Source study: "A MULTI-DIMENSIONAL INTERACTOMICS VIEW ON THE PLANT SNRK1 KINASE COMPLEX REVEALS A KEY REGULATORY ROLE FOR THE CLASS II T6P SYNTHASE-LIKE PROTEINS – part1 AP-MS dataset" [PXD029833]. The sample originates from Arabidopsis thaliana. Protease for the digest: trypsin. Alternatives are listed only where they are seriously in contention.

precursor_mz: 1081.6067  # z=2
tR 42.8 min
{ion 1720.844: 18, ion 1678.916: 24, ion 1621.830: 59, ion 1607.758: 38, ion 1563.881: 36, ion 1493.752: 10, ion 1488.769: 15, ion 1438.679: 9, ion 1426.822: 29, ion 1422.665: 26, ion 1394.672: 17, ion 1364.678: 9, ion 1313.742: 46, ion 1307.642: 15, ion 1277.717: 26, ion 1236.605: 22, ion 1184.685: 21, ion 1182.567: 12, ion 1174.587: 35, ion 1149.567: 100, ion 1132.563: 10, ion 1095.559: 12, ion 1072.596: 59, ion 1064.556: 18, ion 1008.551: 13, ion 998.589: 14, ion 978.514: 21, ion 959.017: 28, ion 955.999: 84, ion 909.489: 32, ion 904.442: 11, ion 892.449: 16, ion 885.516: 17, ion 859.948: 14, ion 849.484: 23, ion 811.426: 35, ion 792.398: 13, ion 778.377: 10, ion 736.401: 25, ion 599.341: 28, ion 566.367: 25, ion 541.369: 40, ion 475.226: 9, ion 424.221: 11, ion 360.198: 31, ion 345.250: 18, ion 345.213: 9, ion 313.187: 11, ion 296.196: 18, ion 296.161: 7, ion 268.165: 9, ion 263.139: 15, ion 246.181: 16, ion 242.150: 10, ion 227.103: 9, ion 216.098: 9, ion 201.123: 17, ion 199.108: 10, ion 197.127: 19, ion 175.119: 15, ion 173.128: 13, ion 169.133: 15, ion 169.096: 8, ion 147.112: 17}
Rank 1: KELLDHLESVLTNEPVVVK
Probability correct: 99%
Elemental formula: C97H164N24O31
Theoretical neutral mass: 2161.1994 Da
Precursor error: -0.3 ppm
Explained intensity: 51%
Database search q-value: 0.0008
Measured neutral mass: 2161.199 Da
Fragment ions: y1 +K = 147.112 | y2 +V = 246.181 | y3 +V = 345.250 | y5 +PV = 541.369 | y8 +TNE = 885.516 | y9 +L = 998.589 | y11 +SV = 1184.685 | y12 +E = 1313.742 | y13 +L = 1426.822 | y14 +H = 1563.881 | y15 +D = 1678.916 | b5 = 599.341 | b6 +H = 736.401 | b7 +L = 849.484 | b8 +E = 978.514 | b11 +SVL = 1277.717 | b14 +TNE = 1621.830 | b14^2+ = 811.426 | b15^2+ +P = 859.948 | b16^2+ +V = 909.489 | b17^2+ +V = 959.017 | b18^2+ +V = 1008.551 | precursor-H2O^2+ = 1072.596 | int PV-CO = 169.133 | int PV = 197.127 | int EP-CO = 199.108 | int TN = 216.098 | int EP = 227.103 | int PVV = 296.196